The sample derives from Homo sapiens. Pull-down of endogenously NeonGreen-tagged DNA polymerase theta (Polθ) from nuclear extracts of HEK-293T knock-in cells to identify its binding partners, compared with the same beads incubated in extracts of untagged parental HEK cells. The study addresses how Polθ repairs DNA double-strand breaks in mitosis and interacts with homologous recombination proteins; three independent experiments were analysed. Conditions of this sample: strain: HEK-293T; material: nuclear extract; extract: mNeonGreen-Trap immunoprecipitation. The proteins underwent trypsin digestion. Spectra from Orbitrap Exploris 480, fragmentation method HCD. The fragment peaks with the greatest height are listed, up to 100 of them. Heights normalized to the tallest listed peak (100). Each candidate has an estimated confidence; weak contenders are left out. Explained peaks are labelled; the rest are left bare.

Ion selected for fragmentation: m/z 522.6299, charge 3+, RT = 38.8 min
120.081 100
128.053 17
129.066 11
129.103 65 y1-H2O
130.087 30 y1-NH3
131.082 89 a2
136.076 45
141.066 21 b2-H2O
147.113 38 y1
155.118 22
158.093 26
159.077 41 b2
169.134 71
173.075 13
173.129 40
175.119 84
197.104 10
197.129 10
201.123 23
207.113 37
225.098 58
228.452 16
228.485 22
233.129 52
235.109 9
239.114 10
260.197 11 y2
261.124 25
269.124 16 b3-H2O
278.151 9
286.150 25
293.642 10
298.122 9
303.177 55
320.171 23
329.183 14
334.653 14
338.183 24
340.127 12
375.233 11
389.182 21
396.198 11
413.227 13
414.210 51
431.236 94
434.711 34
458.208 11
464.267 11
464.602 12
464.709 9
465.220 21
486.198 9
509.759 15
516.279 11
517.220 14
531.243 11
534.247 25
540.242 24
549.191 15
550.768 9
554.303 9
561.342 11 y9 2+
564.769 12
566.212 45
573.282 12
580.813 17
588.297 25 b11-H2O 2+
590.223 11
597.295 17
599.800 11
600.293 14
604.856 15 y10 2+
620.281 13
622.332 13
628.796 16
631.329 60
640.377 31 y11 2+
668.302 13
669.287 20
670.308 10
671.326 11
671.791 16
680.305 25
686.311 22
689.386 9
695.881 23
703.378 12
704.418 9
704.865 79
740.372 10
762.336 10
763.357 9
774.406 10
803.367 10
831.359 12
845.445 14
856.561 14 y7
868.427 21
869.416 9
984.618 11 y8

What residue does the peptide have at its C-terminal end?
Lysine, written K.

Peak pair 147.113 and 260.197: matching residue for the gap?
Subtraction gives 113.084, which matches the residue mass of leucine or isoleucine (L/I) (113.084).

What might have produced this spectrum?
1. GTQASHQVLRDILK [firm]

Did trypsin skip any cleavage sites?
Number missed: 1, directly after R10.